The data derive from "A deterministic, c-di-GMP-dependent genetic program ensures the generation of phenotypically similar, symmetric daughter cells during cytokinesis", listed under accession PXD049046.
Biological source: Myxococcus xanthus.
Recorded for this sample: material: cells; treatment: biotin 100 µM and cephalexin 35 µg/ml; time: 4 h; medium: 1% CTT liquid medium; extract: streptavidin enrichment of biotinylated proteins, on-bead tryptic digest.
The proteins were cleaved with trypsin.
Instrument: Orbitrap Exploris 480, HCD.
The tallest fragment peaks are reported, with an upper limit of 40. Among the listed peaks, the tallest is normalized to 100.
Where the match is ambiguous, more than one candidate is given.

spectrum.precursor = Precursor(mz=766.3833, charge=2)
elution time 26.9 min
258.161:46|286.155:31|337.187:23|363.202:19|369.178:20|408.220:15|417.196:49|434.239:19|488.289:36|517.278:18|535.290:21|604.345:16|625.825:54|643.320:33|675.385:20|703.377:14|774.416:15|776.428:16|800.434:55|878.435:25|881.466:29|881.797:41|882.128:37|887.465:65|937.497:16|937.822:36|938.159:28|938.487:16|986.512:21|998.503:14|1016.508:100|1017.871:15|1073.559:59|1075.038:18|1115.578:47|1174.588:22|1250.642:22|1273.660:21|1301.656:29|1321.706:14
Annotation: 488.289 y4, 703.377 y6, 800.434 y7, 887.465 y8, 1016.508 y9, 1115.578 y10, 1301.656 y11, 417.196 b3, 998.503 y9-H2O
Call: MVWVESPTNPMLK, 99%
Elemental formula: C69H110N16O19S2
Precursor mass error: -3.5 ppm
Intensity explained: 34%
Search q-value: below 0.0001
Measured neutral mass: 1530.752 Da
Apparently also in the isolation window: VAAPPPAATPAAPAPAAEKPVEKPGHQVTSPFVGTFYR, charge 5, m/z 765.80; its peaks: 604.345 b7, 643.320 y5, 675.385 b8, 776.428 b9, 986.512 y8, 1174.588 y10, 1273.660 y11